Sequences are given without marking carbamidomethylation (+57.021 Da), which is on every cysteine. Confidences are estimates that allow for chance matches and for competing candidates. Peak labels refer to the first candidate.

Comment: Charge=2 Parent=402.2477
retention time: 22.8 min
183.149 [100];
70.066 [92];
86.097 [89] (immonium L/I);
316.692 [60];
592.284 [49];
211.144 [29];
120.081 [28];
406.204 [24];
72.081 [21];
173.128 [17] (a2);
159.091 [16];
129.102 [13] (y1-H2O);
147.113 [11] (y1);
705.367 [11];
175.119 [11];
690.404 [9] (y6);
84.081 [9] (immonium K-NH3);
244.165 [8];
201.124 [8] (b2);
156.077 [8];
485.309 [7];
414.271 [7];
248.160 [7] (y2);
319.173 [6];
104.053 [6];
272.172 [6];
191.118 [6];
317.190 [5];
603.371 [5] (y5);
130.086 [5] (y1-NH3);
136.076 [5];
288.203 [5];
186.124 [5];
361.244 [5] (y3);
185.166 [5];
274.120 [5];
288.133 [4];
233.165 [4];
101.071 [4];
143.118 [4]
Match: LSLELTK - tentative, 45%; else VTEIITK - speculative, 30%
Different peptides fit this precursor.
Observed mass: 802.481 Da

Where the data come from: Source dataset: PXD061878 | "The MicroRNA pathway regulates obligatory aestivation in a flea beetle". Sample: Psylliodes chrysocephalus. Sample conditions: material: whole body, adult females (pool of 4). Digestion: trypsin. Mass spectrometer Q Exactive, fragmentation HCD.